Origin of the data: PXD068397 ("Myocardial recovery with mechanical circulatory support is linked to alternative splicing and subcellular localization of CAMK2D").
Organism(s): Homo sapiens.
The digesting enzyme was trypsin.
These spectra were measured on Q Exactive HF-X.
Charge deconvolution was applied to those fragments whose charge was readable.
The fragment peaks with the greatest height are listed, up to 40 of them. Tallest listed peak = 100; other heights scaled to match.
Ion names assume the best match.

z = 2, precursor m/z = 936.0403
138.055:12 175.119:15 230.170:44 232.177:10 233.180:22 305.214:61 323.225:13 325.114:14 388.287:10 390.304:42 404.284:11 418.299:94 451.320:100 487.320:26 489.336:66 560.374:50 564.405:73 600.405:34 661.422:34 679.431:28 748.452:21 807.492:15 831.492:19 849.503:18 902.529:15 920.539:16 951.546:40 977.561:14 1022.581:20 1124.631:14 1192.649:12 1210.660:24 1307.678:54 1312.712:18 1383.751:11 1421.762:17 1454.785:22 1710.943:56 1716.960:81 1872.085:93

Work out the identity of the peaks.
y1 = 451.320, y2 = 564.405, y3 = 679.431, y4 = 807.492, y6 = 951.546, y7 = 1022.581, y9 = 1210.660, b1 = 418.299, b2 = 489.336, b3 = 560.374, b4 = 661.422, b5 = 748.452, b6 = 849.503, b7 = 920.539, b8 = 977.561, b10 = 1192.649, b11 = 1307.678, b6-H2O = 831.492, b7-H2O = 902.529, a1 = 390.304, tag ion = 305.214

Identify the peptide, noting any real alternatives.
[TMTpro]-LAATSTAGSQDIK[TMTpro]
Conf.: secure, 99%

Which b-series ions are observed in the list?
b1, b2, b3, b4, b5, b6, b7, b8, b10 and b11.

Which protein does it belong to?
Alpha-1-syntrophin (SNTA1, Q13424), residues 283 to 295.

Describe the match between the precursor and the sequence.
The calculated m/z equals 936.0401; accordingly, the error equals +0.2 ppm.

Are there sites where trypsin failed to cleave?
No.